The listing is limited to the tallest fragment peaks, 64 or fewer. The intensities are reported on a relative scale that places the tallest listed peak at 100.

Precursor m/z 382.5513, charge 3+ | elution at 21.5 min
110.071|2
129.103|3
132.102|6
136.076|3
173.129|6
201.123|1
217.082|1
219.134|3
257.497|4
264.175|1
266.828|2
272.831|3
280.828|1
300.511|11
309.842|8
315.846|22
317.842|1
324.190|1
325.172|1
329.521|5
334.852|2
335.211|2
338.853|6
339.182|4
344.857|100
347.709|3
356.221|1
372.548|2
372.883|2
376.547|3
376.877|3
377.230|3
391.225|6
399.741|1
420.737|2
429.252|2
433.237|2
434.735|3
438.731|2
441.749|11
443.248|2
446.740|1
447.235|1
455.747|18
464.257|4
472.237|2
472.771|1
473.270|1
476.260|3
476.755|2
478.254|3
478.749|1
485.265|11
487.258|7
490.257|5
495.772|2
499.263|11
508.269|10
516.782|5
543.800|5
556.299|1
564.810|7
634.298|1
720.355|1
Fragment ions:
y1 +L: 132.102
y2 +S: 219.134
y6: 720.355
y7++ +R: 438.731
b5++: 356.221
b6++ +S: 399.741
b7++ +E: 464.257
y2-H2O: 201.123
b5-NH3++: 347.709
b6-NH3++: 391.225
b7-NH3++: 455.747
b8-NH3++: 499.263
parent-H2O+++: 376.547
parent-NH3+++: 376.877
Top hit: RIRERSESL - 0.99
PTMs: none
Chemical formula: C46H84N18O16
Monoisotopic mass: 1144.6313 Da
Precursor mass error: +0.7 ppm
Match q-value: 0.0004
Precursor neutral mass: 1144.632 Da
Residues whose order the peaks leave open: R1-I2, E4-R5

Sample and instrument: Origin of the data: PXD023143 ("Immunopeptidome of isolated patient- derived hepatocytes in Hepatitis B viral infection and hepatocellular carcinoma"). Origin (species): Homo sapiens. Conditions of this sample: extract: HLA-I bound peptides (immunoprecipitation). The experiment did not involve protease digestion of the sample. Instrument and fragmentation method: Orbitrap Fusion Lumos, HCD.